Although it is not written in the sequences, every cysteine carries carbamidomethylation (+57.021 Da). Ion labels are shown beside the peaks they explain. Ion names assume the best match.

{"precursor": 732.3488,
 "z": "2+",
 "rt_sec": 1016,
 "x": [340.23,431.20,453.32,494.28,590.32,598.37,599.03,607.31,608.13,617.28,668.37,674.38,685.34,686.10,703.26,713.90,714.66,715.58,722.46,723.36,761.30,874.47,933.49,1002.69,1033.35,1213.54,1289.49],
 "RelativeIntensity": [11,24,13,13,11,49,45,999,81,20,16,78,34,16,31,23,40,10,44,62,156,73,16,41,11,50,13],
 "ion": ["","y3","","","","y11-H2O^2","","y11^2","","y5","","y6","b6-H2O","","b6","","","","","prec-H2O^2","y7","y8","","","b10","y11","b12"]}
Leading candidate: SYPNQLSGGEQQR
Confidence: 0.99
Intensity explained: 81%
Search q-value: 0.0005
Protein's organism: Anaerotignum neopropionicum
Observed mass: 1462.683 Da
Residues the ladder does not order: S1-Y2, P3-Q5, G9-E10

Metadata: Species in the dataset: Acetobacterium wieringae and Anaerotignum neopropionicum DSM 3847. Experimental condition: strain: Acetobacterium wieringae strain JM + Anaerotignum neopropionicum DSM 3847; material: cell pellet; treatment: carbon monoxide with 20 mM acetate; medium: basal medium with 1 mM formate, 0.1 g/L yeast extract, 20 mM acetate, CO/N2/CO2 (50:30:20) headspace; time: day 15; extract: SDS lysate, in-gel trypsin digest; fraction: gel slice 3. Protease for the digest: trypsin. For these measurements the instrument was LTQ Orbitrap and fragmentation was done by CID. Fragments were measured at unit resolution, so match them within 0.5 m/z.